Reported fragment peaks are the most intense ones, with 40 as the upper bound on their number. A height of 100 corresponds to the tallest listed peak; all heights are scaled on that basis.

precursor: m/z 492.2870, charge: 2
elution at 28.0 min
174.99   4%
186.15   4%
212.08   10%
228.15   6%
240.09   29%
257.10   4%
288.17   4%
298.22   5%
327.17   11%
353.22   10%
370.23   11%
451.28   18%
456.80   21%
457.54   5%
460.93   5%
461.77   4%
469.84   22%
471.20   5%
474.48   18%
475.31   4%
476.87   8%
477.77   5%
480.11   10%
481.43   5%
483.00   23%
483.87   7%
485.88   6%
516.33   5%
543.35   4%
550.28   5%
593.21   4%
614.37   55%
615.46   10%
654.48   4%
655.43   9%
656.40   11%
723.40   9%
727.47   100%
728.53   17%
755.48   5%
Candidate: AK[Carbamidomethyl]LYYLR [low]; else [Carbamidomethyl]-AKLYYLR [very low]
Protein match: Large ribosomal subunit protein bL19 (rplS, A6QGE1)
Position in protein: 97-103
Species: Staphylococcus aureus
Measured neutral mass: 982.559 Da
Identified fragments for the leading candidate: 174.99 = y1, 288.17 = y2, 451.28 = y3, 614.37 = y4, 727.47 = y5, 456.80 = y6++, 257.10 = b2, 370.23 = b3, 240.09 = b2-NH3, 353.22 = b3-NH3, 516.33 = b4-NH3, 615.46 = y4 isotope, 728.53 = y5 isotope

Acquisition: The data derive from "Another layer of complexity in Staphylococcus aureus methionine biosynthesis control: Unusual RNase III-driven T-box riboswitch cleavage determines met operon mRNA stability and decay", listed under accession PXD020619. In terms of species, the sample is from Staphylococcus aureus subsp. aureus str. Newman. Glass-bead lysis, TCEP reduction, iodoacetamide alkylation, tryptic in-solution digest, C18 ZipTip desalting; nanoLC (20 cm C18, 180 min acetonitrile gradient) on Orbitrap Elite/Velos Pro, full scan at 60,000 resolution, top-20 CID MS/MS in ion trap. Recorded for this sample: strain: Newman; material: cells; medium: chemically defined medium without methionine; treatment: methionine addition after methionine deprivation; dose: 10 mM methionine; time: 60 min after methionine addition; method: Orbitrap Elite, label-free. Protease for the digest: trypsin. Fragmentation used: CID. The fragment scans are low resolution (about ±0.5 m/z).